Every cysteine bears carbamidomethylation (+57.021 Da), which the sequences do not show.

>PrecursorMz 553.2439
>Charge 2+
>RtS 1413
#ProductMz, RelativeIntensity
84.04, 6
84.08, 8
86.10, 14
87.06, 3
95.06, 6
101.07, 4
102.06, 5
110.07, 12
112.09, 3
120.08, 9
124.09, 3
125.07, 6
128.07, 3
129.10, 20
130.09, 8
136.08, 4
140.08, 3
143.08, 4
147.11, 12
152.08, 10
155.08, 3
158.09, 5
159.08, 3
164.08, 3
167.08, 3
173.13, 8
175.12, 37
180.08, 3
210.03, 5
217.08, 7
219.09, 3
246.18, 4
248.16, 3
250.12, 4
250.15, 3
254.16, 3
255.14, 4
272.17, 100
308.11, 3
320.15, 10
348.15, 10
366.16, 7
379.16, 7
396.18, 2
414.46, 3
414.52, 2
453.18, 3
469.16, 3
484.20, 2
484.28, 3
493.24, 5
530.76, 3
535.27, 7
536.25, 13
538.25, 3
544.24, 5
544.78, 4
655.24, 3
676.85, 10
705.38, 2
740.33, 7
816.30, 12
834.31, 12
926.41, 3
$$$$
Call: (+42.01)-HWSHEDPR
ID confidence: 90%
Modifications: acetylation on the N-terminus; Calculated mass: 1104.4737 Da; Mass error: -0.4 ppm; Explained intensity: 50%; Bonds covered: 4 of 7; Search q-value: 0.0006; Source protein: Protein NipSnap homolog 3B (Nipsnap3b, Q9CQE1); Position in protein: 211-218; Stretches of unproven order: S3-D6
What each peak is: immonium E-18 = 84.04 | immonium E = 102.06 | immonium H = 110.07 | immonium R-17 = 112.09 | a1 = 152.08 | y1-17 = 158.09 | y1 = 175.12 | b1 = 180.08 | y2-18 = 254.16 | y2-17 = 255.14 | y2 = 272.17 | b2-18 = 348.15 | b2 = 366.16 | p-18^2 = 544.24 | y6 = 740.33 | b6-18 = 816.30 | b6 = 834.31 | y7 = 926.41

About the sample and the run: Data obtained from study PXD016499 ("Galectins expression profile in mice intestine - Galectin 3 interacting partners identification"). The analysed material came from Mus musculus. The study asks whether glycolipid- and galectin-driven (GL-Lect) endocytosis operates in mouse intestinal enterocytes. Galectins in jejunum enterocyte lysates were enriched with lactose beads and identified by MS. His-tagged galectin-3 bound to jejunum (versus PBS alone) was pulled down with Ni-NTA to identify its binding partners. Recorded for this sample: strain: C57BL/6; material: jejunum enterocytes. The proteins had been digested by trypsin. Precursor fragmentation: HCD.